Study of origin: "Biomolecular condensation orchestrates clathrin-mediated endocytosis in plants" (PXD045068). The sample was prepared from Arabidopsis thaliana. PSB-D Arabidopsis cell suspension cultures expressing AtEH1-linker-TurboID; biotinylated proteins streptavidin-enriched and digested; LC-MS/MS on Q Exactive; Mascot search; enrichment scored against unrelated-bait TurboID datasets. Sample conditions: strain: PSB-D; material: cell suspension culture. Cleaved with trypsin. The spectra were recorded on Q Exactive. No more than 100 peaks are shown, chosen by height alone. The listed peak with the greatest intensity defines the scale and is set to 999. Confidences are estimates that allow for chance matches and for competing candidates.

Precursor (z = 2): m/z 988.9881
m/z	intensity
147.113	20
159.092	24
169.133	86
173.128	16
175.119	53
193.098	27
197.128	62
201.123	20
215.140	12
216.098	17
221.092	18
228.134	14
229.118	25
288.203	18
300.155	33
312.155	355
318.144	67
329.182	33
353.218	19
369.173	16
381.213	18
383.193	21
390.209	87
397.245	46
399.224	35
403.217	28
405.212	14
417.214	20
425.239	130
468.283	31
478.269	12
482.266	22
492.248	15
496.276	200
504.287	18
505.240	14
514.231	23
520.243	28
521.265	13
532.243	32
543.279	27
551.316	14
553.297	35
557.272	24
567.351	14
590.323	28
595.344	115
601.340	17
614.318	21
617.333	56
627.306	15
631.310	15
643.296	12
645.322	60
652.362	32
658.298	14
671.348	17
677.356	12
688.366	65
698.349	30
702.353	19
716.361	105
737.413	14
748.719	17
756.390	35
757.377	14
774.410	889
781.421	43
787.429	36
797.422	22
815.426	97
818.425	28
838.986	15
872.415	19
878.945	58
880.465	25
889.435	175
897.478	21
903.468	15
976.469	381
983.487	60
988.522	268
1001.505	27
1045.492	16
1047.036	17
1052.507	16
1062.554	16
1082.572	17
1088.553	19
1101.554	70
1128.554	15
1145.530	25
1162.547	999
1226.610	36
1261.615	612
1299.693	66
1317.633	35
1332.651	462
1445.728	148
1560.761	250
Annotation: imm(W) (159.092) | internal PV-CO (169.133) | internal SI-CO (173.128) | y1 (175.119) | a2 (193.098) | internal PV (197.128) | internal SI (201.123) | internal SQ (216.098) | b2 (221.092) | internal DL (229.118) | internal DLA (300.155) | internal PVD (312.155) | b3 (318.144) | internal ISQ (329.182) | y3 (390.209) | internal VDLA (399.224) | b4 (417.214) | internal PVDL (425.239) | internal PVDLA (496.276) | b5-H2O (514.231) | b5 (532.243) | y5 (590.323) | internal PVDLAV (595.344) | b6-H2O (627.306) | y11^2+ (631.310) | b6 (645.322) | y6 (677.356) | a7 (688.366) | b7-H2O (698.349) | b7 (716.361) | y7-H2O (756.390) | y7-NH3 (757.377) | y7 (774.410) | a8 (787.429) | b8-H2O (797.422) | b8 (815.426) | y8-NH3 (872.415) | y16^2+ (878.945) | y8 (889.435) | y9 (976.469) | b9-H2O (983.487) | b9 (1001.505) | y10-NH3 (1145.530) | y10 (1162.547) | y11 (1261.615) | y12 (1332.651) | y13 (1445.728) | y14 (1560.761)
Candidates, best first: {"GYPVDLAVWSDPSSISQR": 0.99}
Modified residues: none
Backbone bonds with an ion: 14 of 17
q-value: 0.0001